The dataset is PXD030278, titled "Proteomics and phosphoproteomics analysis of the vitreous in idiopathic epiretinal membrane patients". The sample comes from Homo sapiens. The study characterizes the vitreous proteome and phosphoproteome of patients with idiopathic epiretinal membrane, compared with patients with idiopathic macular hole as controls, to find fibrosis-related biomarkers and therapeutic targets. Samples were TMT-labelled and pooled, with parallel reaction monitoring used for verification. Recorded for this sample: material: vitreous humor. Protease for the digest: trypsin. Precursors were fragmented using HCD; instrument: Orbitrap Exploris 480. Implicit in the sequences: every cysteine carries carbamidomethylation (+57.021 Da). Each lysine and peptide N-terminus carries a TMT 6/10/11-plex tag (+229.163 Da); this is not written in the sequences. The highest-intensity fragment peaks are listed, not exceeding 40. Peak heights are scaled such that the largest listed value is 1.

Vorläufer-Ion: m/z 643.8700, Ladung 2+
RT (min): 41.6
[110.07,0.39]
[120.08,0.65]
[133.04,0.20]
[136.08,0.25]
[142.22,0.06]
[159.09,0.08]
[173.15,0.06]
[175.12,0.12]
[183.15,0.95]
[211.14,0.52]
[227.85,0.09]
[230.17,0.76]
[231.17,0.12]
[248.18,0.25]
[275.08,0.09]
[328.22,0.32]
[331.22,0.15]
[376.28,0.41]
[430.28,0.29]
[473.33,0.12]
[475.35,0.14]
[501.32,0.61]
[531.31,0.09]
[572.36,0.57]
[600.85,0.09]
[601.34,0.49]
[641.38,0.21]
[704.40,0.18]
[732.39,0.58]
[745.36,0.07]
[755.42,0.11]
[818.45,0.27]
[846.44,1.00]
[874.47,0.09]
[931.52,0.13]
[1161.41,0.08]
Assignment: TVAACNLPIV
Posterior probability: 0.99
Calculated monoisotopic mass: 1285.7267 Da
Precursor mass error: -1.0 ppm
Cleavages seen: 8 of 9
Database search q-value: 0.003
Source protein: Protein AMBP (AMBP, P02760)
Protein positions: 283-292
Protein's organism: Homo sapiens
Measured neutral mass: 1285.725 Da
Peptide ends: one end was not made by the enzyme
Order not shown by the fragments: I9-V10
Ions assigned:
* 133.04 = imm C(cam)
* 230.17 = cleaved tag
* 231.17 = y2
* 328.22 = y3
* 331.22 = b1
* 430.28 = b2
* 473.33 = a3
* 501.32 = b3
* 572.36 = b4
* 704.40 = a5
* 732.39 = b5
* 846.44 = b6